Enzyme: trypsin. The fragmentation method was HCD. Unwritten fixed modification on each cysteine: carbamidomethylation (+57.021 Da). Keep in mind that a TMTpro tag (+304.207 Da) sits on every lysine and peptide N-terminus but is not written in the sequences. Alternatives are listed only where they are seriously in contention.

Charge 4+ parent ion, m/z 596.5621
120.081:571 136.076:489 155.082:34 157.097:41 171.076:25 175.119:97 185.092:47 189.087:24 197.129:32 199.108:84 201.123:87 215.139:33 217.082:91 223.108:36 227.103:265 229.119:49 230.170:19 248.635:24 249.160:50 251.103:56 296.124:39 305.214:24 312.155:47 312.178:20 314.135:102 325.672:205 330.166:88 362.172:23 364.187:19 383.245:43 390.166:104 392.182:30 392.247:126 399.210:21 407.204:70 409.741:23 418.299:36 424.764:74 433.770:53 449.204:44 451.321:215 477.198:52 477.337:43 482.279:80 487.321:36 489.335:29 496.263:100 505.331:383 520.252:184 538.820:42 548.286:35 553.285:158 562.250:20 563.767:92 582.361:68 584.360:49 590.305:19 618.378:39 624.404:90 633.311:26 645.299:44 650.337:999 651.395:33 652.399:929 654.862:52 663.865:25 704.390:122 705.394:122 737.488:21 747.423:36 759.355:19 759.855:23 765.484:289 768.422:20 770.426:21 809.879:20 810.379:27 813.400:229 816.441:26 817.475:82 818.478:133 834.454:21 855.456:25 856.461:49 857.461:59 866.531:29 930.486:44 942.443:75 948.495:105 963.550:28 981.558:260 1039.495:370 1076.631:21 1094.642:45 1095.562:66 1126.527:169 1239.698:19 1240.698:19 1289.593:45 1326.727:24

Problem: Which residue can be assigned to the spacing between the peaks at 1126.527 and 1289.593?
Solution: The gap is 163.066, which matches tyrosine (Y), residue mass 163.063.

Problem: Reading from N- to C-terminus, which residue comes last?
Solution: Arginine, written R.

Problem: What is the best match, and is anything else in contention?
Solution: SLFLTDLYSPEYPGPSHR (confident, 99%)

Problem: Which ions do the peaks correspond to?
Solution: 175.119 is y1, 312.178 is y2, 399.210 is y3, 496.263 is y4, 248.635 is y4 2+, 553.285 is y5, 650.337 is y6, 325.672 is y6 2+, 813.400 is y7, 407.204 is y7 2+, 942.443 is y8, 1039.495 is y9, 520.252 is y9 2+, 1126.527 is y10, 563.767 is y10 2+, 1289.593 is y11, 645.299 is y11 2+, 759.355 is y13 2+, 809.879 is y14 2+, 392.247 is b1, 505.331 is b2, 652.399 is b3, 765.484 is b4, 866.531 is b5, 981.558 is b6, 1094.642 is b7, 633.311 is y6-NH3, 487.321 is b2-H2O, 963.550 is b6-H2O, 1076.631 is b7-H2O, 1239.698 is b8-H2O, 1326.727 is b9-H2O, 477.337 is a2, 624.404 is a3, 737.488 is a4, 155.082 is PG internal, 157.097 is SP-CO internal, 185.092 is SP internal, 189.087 is TD-CO internal, 197.129 is LT-H2O internal, 199.108 is PE-CO internal, 201.123 is DL-CO internal, 215.139 is LT internal, 217.082 is TD internal, 223.108 is YS-CO internal, 227.103 is PE internal, 229.119 is DL internal, 251.103 is YS internal, 296.124 is SPE-H2O internal, 312.155 is LTD-H2O internal, 314.135 is SPE internal, 330.166 is LTD internal, 364.187 is LYS internal, 390.166 is PEY internal, 392.182 is DLY internal, 477.198 is YSPE internal, 120.081 is imm(F), 136.076 is imm(Y), 305.214 is tag ion, 759.855 is y13 2+ isotope, 810.379 is y14 2+ isotope, 1240.698 is b8-H2O isotope

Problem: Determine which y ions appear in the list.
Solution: y1, y2, y3, y4, y5, y6, y7, y8, y9, y10, y11, y13 and y14.

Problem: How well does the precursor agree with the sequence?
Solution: The theoretical value, m/z 596.5618, yields a relative error of +0.5 ppm.

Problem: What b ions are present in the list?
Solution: b1, b2, b3, b4, b5, b6 and b7.

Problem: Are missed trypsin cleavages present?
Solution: Missed cleavages: none.